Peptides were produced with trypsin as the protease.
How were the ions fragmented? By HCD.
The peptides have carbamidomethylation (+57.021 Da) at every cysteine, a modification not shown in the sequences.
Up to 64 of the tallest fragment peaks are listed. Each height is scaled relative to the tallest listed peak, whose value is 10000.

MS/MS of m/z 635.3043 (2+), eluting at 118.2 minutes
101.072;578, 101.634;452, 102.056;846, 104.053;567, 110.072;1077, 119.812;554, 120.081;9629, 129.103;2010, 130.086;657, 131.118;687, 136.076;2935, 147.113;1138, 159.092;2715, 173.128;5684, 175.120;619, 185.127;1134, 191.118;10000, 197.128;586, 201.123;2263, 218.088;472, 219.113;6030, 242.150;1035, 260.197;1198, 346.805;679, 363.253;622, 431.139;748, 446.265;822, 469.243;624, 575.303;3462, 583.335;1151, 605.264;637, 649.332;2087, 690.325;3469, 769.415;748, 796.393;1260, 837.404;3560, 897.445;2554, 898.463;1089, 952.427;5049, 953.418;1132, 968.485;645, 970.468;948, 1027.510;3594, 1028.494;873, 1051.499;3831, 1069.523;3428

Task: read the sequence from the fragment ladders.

The neutral mass is 1268.594 Da for the 2+ precursor at m/z 635.3043.

y series, read from the C-terminus, beginning at water plus a proton (19.018):
y1 147.113: +128.095 = K
y2 260.197: +113.084 = L/I
y? 446.265: +186.068 = a gap, perhaps W, or A + D, or E + G
y? 575.303: +129.038 = E
y? 690.325: +115.022 = perhaps D
y? 837.404: +147.079 = F
y? 952.427: +115.023 = D
y? 1051.499: +99.072 = V
The last y ion falls 218.10 short of MH+, which corresponds to a gap, perhaps A + F

Sequence with mass gaps: [218.10]VDF[115.022]E[186.068]LK. I and L are not distinguished.

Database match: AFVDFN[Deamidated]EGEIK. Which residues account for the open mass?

- AF: calculated 218.106, observed 218.10
- N[Deamidated]: calculated 115.027, observed 115.022
- GE: calculated 186.064, observed 186.068
Calculated mass 1268.592 Da; observed 1268.594 Da.

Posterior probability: 99%
Peaks accounted for: {"147.113": "y(1)", "260.197": "y(2)", "446.265": "y(4)", "575.303": "y(5)", "690.325": "y(6)", "837.404": "y(7)", "952.427": "y(8)", "1051.499": "y(9)", "219.113": "b(2)", "129.103": "y(1)-H2O", "130.086": "y(1)-NH3", "191.118": "a(2)", "431.139": "int N[Deamidated]EGE", "102.056": "immonium E", "120.081": "immonium F"}